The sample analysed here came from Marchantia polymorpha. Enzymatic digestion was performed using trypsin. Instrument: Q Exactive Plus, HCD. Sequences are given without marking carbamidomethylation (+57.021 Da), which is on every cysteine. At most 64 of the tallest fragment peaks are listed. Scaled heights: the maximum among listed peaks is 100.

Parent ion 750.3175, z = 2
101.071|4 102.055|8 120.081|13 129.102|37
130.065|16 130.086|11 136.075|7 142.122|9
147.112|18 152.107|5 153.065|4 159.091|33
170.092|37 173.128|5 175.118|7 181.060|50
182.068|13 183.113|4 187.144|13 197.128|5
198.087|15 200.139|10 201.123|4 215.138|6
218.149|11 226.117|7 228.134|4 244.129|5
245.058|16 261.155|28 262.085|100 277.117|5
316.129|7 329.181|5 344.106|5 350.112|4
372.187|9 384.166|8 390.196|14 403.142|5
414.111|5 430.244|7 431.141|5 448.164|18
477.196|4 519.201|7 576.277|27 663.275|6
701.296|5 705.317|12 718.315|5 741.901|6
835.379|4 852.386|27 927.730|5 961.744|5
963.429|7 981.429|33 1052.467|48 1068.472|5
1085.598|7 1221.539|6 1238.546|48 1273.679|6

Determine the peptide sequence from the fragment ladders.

Precursor at m/z 750.3175 and 2+, hence neutral mass 1498.620 Da.

The y ladder begins at 19.018 (water plus a proton) and is read from the C-terminus:
y1 147.112: +128.094 = K
y2 261.155: +114.043 = N
y3 390.196: +129.041 = E
y4 576.277: +186.081 = W
y5 705.317: +129.040 = E
y6 852.386: +147.069 = F
y7 981.429: +129.043 = E
y8 1052.467: +71.038 = A
y9 1238.546: +186.079 = W
Delta (MH+ - last y): 261.08 = tentatively C(+57.02) + T, or M(+15.99) + N, order unknown

In the b series, reading runs from the N-terminus and begins at a proton (1.007):
b2 262.085: +261.078 = tentatively C(+57.02) + T, or M(+15.99) + N, order unknown
b3 448.164: +186.079 = W
b4 519.201: +71.037 = A

These steps get as far as [261.078]WAEFEWENK, leaving the gaps open.

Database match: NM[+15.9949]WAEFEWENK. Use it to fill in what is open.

Gap 261.078 -> NM[+15.9949] (261.078)
Calculated mass 1498.619 Da; observed 1498.620 Da.

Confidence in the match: 0.99
Fragment ions: 102.055 = imm E | 120.081 = imm F | 129.102 = y1-H2O | 130.086 = y1-NH3 | 147.112 = y1 | 159.091 = imm W | 198.087 = b2-CH4SO | 244.129 = y2-NH3 | 245.058 = b2-NH3 | 261.155 = y2 | 262.085 = b2 | 277.117 = internal-EF | 316.129 = internal-EW | 372.187 = y3-H2O | 384.166 = b3-CH4SO | 390.196 = y3 | 431.141 = b3-NH3 | 448.164 = b3 | 477.196 = internal-AEFE | 519.201 = b4 | 576.277 = y4 | 705.317 = y5 | 718.315 = prec-CH4SO^2 | 852.386 = y6 | 981.429 = y7 | 1052.467 = y8 | 1238.546 = y9